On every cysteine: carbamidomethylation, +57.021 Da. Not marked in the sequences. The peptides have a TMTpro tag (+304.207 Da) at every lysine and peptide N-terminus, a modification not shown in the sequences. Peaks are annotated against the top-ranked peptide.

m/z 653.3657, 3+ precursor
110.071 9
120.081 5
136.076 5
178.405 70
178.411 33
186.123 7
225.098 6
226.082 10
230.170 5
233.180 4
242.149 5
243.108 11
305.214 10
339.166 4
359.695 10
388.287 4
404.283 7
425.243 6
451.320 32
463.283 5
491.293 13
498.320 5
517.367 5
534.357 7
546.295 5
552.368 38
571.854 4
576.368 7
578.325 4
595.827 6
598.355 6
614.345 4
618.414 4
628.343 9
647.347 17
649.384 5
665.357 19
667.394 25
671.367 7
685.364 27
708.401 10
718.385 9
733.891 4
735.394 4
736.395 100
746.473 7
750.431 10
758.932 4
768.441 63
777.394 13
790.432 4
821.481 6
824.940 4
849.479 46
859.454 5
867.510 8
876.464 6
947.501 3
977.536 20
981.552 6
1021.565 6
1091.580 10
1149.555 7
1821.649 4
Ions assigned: 451.32 [y1], 552.37 [y2], 667.39 [y3], 768.44 [y4], 867.51 [y5], 981.55 [y6], 491.29 [b1], 578.33 [b2], 665.36 [b3], 736.40 [b4], 849.48 [b5], 977.54 [b6], 1091.58 [b7], 534.36 [y2-H2O], 649.38 [y3-H2O], 750.43 [y4-H2O], 647.35 [b3-H2O], 718.39 [b4-H2O], 708.40 [a4], 821.48 [a5], 242.15 [internal IQ], 243.11 [internal QN], 305.21 [tag ion]
Likeliest peptide: WSSAIQNVTDTK - firm
Elemental formula: C74[13C]14H142N18[15N]4O27 | Calculated monoisotopic mass: 1957.0766 Da | Mass error: -0.7 ppm | Cleavages seen: 11 of 11

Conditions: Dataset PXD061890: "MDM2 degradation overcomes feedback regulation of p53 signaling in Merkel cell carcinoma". Organism of origin: Homo sapiens. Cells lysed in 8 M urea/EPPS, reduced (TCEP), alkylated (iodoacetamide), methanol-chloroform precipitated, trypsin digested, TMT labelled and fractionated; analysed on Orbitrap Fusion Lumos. Protease: trypsin. The mass spectrometer used was Orbitrap Fusion Lumos, with HCD as the fragmentation method.